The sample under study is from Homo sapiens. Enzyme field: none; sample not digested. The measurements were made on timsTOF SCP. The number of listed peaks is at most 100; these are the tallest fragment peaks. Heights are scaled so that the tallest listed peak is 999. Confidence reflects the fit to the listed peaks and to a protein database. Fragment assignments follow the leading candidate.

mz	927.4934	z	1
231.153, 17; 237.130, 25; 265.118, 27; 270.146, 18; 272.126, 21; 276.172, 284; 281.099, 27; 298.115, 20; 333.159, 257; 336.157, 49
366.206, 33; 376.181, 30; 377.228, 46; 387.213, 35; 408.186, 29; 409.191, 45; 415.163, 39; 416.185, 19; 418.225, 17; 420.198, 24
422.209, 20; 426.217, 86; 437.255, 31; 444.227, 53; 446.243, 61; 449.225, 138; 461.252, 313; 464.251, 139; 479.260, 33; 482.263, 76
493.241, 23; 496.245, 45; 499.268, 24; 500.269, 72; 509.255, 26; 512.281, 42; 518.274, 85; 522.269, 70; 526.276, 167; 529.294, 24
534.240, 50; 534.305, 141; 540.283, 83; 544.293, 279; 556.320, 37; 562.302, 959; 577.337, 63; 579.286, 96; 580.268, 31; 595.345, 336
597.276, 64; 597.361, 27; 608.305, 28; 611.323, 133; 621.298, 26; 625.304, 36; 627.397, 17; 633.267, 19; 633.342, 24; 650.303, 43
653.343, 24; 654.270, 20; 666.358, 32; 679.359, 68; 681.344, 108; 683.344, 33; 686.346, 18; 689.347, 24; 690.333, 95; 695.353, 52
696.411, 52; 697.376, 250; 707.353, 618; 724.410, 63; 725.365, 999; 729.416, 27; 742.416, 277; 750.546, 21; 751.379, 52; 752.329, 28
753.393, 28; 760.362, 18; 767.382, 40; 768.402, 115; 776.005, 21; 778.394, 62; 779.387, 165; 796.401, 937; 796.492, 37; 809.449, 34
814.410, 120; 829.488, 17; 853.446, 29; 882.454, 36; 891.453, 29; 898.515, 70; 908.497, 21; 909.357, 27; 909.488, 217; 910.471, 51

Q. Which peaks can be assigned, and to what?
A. 366.21 y(3)+, 595.35 y(5)+, 742.42 y(6)+, 333.16 b(3)+, 461.25 b(4)+, 562.30 b(5)+, 725.37 b(6)+, 796.40 b(7)+, 577.34 y(5)-H2O+, 724.41 y(6)-H2O+, 853.45 y(7)-NH3+, 444.23 b(4)-NH3+, 544.29 b(5)-H2O+, 707.35 b(6)-H2O+, 778.39 b(7)-H2O+, 534.31 a(5)+, 697.38 a(6)+, 768.40 a(7)+, 909.49 prec-H2O+, 910.47 prec-NH3+, 265.12 internal TY, 276.17 internal FK, 336.16 internal TYA, 464.25 internal KTYA, 540.28 internal FKTY

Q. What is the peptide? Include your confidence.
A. GQFKTYAI - very high

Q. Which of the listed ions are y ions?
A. y3, y5 and y6.

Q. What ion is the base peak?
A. The peak at m/z 725.365 is assigned to b(6)+, which represents the first 6 residues (GQFKTY), charge 1+.

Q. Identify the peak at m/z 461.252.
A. The peak at m/z 461.252 belongs to b(4)+, i.e. the first 4 residues (GQFK), charge 1+.